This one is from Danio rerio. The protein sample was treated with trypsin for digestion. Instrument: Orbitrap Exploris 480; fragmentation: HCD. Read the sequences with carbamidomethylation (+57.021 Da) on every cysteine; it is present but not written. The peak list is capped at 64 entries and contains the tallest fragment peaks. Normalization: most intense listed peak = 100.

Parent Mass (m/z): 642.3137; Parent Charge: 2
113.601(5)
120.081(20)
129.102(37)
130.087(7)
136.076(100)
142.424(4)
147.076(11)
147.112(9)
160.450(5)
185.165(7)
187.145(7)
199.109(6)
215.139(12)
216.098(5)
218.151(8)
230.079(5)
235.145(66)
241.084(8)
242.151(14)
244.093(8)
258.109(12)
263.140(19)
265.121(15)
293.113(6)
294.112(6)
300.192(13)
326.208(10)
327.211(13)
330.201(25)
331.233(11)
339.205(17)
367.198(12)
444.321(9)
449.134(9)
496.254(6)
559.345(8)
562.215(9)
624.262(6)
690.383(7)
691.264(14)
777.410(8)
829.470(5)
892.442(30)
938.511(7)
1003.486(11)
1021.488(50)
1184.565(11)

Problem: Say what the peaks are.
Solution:
y1: 147.112
y2: 218.151
y3: 331.233
y4: 444.321
y5: 559.345
y6: 690.383
y7: 777.410
y8: 892.442
y9: 1021.488
y10: 1184.565
b2: 263.140
y1-H2O: 129.102
y1-NH3: 130.087
y9-H2O: 1003.486
a2: 235.145
int(YE-CO): 265.121
int(YE): 293.113
int(DSMD): 449.134
immonium Y: 136.076

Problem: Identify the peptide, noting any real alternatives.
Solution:
#1 VYEDSMDLIAK - 99%

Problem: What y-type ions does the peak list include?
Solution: y1, y2, y3, y4, y5, y6, y7, y8, y9 and y10.